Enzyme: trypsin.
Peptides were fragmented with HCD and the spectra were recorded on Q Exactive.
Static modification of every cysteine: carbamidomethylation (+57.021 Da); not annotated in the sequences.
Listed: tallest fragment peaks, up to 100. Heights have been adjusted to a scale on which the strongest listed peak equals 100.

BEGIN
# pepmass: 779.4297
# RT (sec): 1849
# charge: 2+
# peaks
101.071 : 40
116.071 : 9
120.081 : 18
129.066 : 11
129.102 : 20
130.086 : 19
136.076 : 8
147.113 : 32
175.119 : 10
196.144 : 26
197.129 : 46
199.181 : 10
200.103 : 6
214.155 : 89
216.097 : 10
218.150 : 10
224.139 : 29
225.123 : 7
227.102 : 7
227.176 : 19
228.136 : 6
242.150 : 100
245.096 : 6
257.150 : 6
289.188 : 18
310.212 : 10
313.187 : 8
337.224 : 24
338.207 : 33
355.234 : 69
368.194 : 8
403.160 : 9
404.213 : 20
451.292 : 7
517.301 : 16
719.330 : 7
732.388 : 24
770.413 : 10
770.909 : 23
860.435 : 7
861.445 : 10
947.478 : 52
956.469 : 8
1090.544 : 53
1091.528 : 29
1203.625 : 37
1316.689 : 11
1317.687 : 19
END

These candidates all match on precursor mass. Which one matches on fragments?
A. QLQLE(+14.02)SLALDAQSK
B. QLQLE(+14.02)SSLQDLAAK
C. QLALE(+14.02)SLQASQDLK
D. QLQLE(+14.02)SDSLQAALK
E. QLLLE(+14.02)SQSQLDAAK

It is E, QLLLE(+14.02)SQSQLDAAK. Number of matched b and y ions: 4 for A, 6 for B, 4 for C, 3 for D and 12 for E.

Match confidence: fairly confident, 90%
Ions assigned: 101.07 a1; 129.10 y1-18; 130.09 y1-17; 147.11 y1; 199.18 internal LL-28; 214.16 a2; 216.10 internal SQ; 218.15 y2; 224.14 b2-18; 225.12 b2-17; 227.18 internal LL; 242.15 b2; 257.15 internal LE(+14.02); 289.19 y3; 337.22 b3-18; 338.21 b3-17; 355.23 b3; 404.21 y4; 451.29 b4-17; 517.30 y5; 732.39 y7; 770.41 precursor-18^2; 770.91 precursor-17^2; 947.48 y9; 1090.54 y10; 1203.63 y11; 1316.69 y12